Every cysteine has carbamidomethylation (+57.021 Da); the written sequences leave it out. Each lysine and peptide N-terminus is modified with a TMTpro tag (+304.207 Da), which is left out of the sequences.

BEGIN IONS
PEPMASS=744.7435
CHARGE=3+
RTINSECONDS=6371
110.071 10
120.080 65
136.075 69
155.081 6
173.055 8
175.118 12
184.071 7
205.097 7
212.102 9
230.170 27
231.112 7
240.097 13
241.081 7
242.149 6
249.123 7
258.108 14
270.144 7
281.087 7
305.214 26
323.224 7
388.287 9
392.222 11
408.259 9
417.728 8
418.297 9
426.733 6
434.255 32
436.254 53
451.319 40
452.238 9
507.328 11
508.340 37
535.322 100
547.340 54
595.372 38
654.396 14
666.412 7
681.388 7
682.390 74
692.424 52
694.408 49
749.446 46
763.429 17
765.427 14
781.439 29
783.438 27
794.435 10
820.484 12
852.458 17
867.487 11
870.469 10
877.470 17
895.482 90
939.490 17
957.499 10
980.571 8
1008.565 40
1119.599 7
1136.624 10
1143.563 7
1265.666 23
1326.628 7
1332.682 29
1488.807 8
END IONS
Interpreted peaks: 895.482 -> b5; 120.080 -> imm. F; 547.340 -> b2; 692.424 -> y4; 694.408 -> b3; 749.446 -> y5; 451.319 -> y1; 1008.565 -> b6; 595.372 -> y3; 508.340 -> y2; 434.255 -> b1; 781.439 -> b4; 305.214 -> tag ion; 1265.666 -> b8; 877.470 -> b5-H2O; 763.429 -> b4-H2O; 258.108 -> int. QE; 240.097 -> int. QE-H2O; 820.484 -> y6; 867.487 -> a5; 1136.624 -> b7; 980.571 -> a6; 1119.599 -> b7-NH3; 666.412 -> a3; 155.081 -> int. GP; 242.149 -> int. LQ
Candidate: ELFSNLQEFAGPSGK (firm, 99%)
Mods: only the fixed ones; Chemical formula: C89[13C]14H160N20[15N]4O30; Theoretical neutral mass: 2231.2083 Da; Mass error: +0.2 ppm; Bonds covered: 14 of 14; Measured neutral mass: 2231.209 Da

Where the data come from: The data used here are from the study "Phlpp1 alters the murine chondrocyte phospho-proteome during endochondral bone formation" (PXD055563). The sample is from Mus musculus. Recorded for this sample: material: chondrocytes; extract: total protein (unenriched); fraction: 12. Proteins were proteolysed with trypsin. Mass spectrometer used: Orbitrap Fusion Lumos.